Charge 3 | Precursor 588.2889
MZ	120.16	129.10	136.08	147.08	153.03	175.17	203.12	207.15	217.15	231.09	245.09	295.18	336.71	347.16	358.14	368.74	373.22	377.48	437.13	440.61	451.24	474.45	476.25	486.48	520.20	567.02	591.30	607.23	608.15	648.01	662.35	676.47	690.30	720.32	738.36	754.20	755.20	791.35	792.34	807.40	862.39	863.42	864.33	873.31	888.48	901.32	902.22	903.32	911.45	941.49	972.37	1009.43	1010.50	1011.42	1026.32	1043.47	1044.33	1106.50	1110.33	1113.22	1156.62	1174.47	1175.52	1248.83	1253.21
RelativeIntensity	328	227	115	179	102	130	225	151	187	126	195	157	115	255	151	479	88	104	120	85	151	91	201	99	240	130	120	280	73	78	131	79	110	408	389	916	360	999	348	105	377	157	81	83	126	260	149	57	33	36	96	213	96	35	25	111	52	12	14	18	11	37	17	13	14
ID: RESFSM(+15.99)FAAMLESLK - 0.99
Elemental formula: C77H123N19O24S2; Calculated mass: 1761.8430 Da; Mass error: +1.1 ppm; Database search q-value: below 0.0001; Measured neutral mass: 1761.845 Da
Peak annotations:
791.35 y7+
754.20 b6+
720.32 y6+
862.39 y8+
755.20 b6+ isotope
792.34 y7+ isotope
120.16 immonium F
607.23 b5+
901.32 b7+
347.16 y3+
520.20 b4+
129.10 a1+ or y1-H2O+
1009.43 y9+
476.25 y4+
147.08 y1+
295.18 y5++ or b5-H2O++
863.42 y8+ isotope
451.24 b7++
902.22 b7+ isotope
1043.47 b9+
972.37 b8+
1010.50 y9+ isotope
373.22 b3+
608.15 b5+ isotope
1044.33 b9+ isotope
1174.47 b10+
1026.32 b9-NH3+
1175.52 b10+ isotope

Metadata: The proteins underwent trypsin digestion. The peptide ions were fragmented by HCD; the mass spectrometer was Orbitrap Fusion. Fragments were measured at unit resolution, so match them within 0.5 m/z.